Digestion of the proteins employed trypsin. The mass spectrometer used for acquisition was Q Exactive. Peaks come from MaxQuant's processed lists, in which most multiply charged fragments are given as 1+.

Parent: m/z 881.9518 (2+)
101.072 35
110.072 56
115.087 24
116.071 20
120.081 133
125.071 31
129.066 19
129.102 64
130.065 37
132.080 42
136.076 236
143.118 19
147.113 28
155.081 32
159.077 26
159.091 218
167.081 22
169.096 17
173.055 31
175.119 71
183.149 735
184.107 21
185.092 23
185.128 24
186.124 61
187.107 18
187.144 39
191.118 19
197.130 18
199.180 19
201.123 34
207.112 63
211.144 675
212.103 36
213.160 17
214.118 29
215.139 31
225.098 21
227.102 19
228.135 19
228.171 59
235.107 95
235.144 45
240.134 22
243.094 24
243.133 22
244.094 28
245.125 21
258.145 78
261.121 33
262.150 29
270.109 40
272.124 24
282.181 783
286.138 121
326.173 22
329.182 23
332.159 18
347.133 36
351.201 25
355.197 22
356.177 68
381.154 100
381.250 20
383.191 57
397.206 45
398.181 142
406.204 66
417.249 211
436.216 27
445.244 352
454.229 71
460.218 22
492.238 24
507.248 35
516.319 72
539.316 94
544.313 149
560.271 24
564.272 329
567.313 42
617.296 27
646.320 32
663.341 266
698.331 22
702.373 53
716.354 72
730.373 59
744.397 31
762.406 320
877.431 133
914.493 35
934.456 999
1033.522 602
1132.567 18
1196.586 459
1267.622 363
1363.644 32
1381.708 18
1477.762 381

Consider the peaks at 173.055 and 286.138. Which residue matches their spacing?
With a residue mass of 113.084, leucine or isoleucine (L/I) matches the gap of 113.083.

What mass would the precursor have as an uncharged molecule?
First m/z − 1.00728, then × 2: 1761.889 Da.

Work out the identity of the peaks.
175.119 = y1; 262.150 = y2; 406.204 = y4; 507.248 = y5; 564.272 = y6; 663.341 = y7; 762.406 = y8; 877.431 = y9; 934.456 = y10; 1033.522 = y11; 1196.586 = y12; 1267.622 = y13; 1477.762 = y15; 173.055 = b2; 286.138 = b3; 383.191 = b4; 567.313 = b6; 730.373 = b7; 245.125 = y2-NH3; 332.159 = y3-NH3; 646.320 = y7-NH3; 744.397 = y8-H2O; 258.145 = a3; 355.197 = a4; 539.316 = a6; 159.077 = GT internal; 183.149 = IP-CO internal; 185.128 = LA internal; 207.112 = AY-CO internal; 211.144 = IP internal; 235.107 = AY internal; 272.124 = VGD internal; 282.181 = PLA internal; 381.250 = GIPL internal; 445.244 = PLAY internal; 544.313 = PLAYV internal; 136.076 = Imm-Y

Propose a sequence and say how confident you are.
DGIPLAYVGDVVGTGSSR - very high